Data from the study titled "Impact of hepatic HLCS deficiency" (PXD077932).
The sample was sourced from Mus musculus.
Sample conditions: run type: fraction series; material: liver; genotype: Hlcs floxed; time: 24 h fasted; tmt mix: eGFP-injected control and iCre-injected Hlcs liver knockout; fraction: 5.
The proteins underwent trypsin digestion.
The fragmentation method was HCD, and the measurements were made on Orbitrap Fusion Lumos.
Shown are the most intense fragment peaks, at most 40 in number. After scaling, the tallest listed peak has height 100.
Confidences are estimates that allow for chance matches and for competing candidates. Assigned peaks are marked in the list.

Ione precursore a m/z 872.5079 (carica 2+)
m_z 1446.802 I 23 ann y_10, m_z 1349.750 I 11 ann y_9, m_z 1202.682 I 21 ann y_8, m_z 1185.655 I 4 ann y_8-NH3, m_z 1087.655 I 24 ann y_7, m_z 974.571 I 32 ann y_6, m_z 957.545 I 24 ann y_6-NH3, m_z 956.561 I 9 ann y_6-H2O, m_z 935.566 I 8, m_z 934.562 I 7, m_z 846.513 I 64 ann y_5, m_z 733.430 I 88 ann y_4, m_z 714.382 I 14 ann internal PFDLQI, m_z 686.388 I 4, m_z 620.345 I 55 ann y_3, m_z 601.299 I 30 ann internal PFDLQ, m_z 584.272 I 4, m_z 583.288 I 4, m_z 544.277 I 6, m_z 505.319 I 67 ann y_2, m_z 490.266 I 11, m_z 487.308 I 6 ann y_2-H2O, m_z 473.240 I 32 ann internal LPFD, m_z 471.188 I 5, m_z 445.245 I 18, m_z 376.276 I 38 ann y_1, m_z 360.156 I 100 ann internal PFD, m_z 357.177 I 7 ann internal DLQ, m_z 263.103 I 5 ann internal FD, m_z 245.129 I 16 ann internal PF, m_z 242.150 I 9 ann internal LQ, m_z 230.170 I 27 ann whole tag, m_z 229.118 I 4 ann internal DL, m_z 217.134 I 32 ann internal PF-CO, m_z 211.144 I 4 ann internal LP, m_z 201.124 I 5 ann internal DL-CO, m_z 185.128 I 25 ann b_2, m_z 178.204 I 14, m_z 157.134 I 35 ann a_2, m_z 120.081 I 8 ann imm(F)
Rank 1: AILPFDLQIIDEK(tmt)
Estimated confidence: high
Modified residues: a TMT 6/10/11-plex tag on K13
Elemental formula: C79[13C]4H135N16[15N]O23
Theoretical neutral mass: 1743.0021 Da
Mass error: -0.5 ppm
Intensity explained: 91%
Backbone bonds with an ion: 11 of 12
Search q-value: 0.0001
From protein: Acyl-coenzyme A synthetase ACSM1, mitochondrial (Acsm1, Q91VA0)
Location: 388-400
Precursor neutral mass: 1743.001 Da
Order not fixed by the main ion series: A1-I2